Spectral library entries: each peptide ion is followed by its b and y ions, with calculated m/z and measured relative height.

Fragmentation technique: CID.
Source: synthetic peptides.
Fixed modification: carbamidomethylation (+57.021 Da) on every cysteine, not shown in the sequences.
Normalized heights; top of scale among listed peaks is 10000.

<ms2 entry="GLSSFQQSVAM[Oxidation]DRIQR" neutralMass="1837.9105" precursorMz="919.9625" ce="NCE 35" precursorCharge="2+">
<peaks>
<peak productMz="303.18" int="207" ann="y2+"/>
<peak productMz="345.18" int="155" ann="b4+"/>
<peak productMz="416.26" int="3162" ann="y3+"/>
<peak productMz="492.25" int="190" ann="b5+"/>
<peak productMz="546.28" int="182" ann="y9++"/>
<peak productMz="572.36" int="10000" ann="y4+"/>
<peak productMz="610.31" int="303" ann="y10++"/>
<peak productMz="620.30" int="301" ann="b6+"/>
<peak productMz="674.34" int="509" ann="y11++"/>
<peak productMz="687.39" int="452" ann="y5+"/>
<peak productMz="712.34" int="435" ann="b13++"/>
<peak productMz="748.36" int="929" ann="b7+"/>
<peak productMz="791.39" int="811" ann="y13++"/>
<peak productMz="832.91" int="518" ann="b15++"/>
<peak productMz="834.91" int="1142" ann="y14++"/>
<peak productMz="835.39" int="919" ann="b8+"/>
<peak productMz="891.45" int="813" ann="y15++"/>
<peak productMz="905.46" int="2114" ann="y7+"/>
<peak productMz="934.46" int="737" ann="b9+"/>
<peak productMz="1004.53" int="301" ann="y8+"/>
<peak productMz="1005.50" int="755" ann="b10+"/>
<peak productMz="1091.56" int="369" ann="y9+"/>
<peak productMz="1152.54" int="256" ann="b11+"/>
<peak productMz="1219.62" int="148" ann="y10+"/>
<peak productMz="1267.56" int="3538" ann="b12+"/>
<peak productMz="1347.68" int="84" ann="y11+"/>
<peak productMz="1423.66" int="500" ann="b13+"/>
<peak productMz="1494.75" int="47" ann="y12+"/>
<peak productMz="1536.75" int="353" ann="b14+"/>
<peak productMz="1664.81" int="1635" ann="b15+"/>
</peaks>
</ms2>

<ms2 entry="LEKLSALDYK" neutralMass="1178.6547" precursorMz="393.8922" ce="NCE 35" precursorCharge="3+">
<peaks>
<peak productMz="147.11" int="221" ann="y1+"/>
<peak productMz="155.59" int="13" ann="y2++"/>
<peak productMz="186.12" int="17" ann="b3++"/>
<peak productMz="213.11" int="66" ann="y3++"/>
<peak productMz="242.66" int="70" ann="b4++"/>
<peak productMz="243.13" int="1504" ann="b2+"/>
<peak productMz="269.65" int="735" ann="y4++"/>
<peak productMz="286.18" int="199" ann="b5++"/>
<peak productMz="305.17" int="227" ann="y5++"/>
<peak productMz="310.18" int="10000" ann="y2+"/>
<peak productMz="321.69" int="436" ann="b6++"/>
<peak productMz="348.68" int="204" ann="y6++"/>
<peak productMz="371.23" int="266" ann="b3+"/>
<peak productMz="378.24" int="515" ann="b7++"/>
<peak productMz="405.22" int="80" ann="y7++"/>
<peak productMz="425.20" int="1996" ann="y3+"/>
<peak productMz="469.27" int="3586" ann="y8++"/>
<peak productMz="484.31" int="320" ann="b4+"/>
<peak productMz="517.28" int="110" ann="b9++"/>
<peak productMz="538.29" int="1552" ann="y4+"/>
<peak productMz="571.34" int="332" ann="b5+"/>
<peak productMz="609.32" int="526" ann="y5+"/>
<peak productMz="642.38" int="999" ann="b6+"/>
<peak productMz="696.36" int="229" ann="y6+"/>
<peak productMz="755.47" int="112" ann="b7+"/>
<peak productMz="809.44" int="230" ann="y7+"/>
<peak productMz="870.49" int="87" ann="b8+"/>
<peak productMz="937.54" int="1" ann="y8+"/>
</peaks>
</ms2>

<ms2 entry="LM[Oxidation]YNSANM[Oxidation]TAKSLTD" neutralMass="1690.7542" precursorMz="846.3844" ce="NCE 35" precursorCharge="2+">
<peaks>
<peak productMz="261.13" int="762" ann="b2+"/>
<peak productMz="348.18" int="258" ann="y3+"/>
<peak productMz="368.20" int="20" ann="y7++"/>
<peak productMz="424.19" int="1077" ann="b3+"/>
<peak productMz="435.21" int="548" ann="y4+"/>
<peak productMz="534.26" int="124" ann="y10++"/>
<peak productMz="538.23" int="1351" ann="b4+"/>
<peak productMz="563.30" int="4211" ann="y5+"/>
<peak productMz="577.77" int="67" ann="y11++"/>
<peak productMz="625.27" int="847" ann="b5+"/>
<peak productMz="629.28" int="445" ann="b11++"/>
<peak productMz="634.34" int="1758" ann="y6+"/>
<peak productMz="672.80" int="3411" ann="b12++"/>
<peak productMz="696.30" int="969" ann="b6+"/>
<peak productMz="716.32" int="3193" ann="y13++"/>
<peak productMz="729.34" int="2969" ann="b13++"/>
<peak productMz="735.39" int="2849" ann="y7+"/>
<peak productMz="779.87" int="10000" ann="b14++"/>
<peak productMz="789.84" int="945" ann="y14++"/>
<peak productMz="810.35" int="1083" ann="b7+"/>
<peak productMz="882.42" int="1149" ann="y8+"/>
<peak productMz="957.38" int="1105" ann="b8+"/>
<peak productMz="996.47" int="3118" ann="y9+"/>
<peak productMz="1058.43" int="988" ann="b9+"/>
<peak productMz="1067.50" int="2252" ann="y10+"/>
<peak productMz="1129.47" int="3511" ann="b10+"/>
<peak productMz="1154.54" int="2908" ann="y11+"/>
<peak productMz="1257.56" int="3765" ann="b11+"/>
<peak productMz="1268.58" int="1626" ann="y12+"/>
<peak productMz="1344.59" int="1458" ann="b12+"/>
<peak productMz="1431.64" int="4290" ann="y13+"/>
<peak productMz="1457.68" int="2087" ann="b13+"/>
<peak productMz="1558.72" int="10" ann="b14+"/>
</peaks>
</ms2>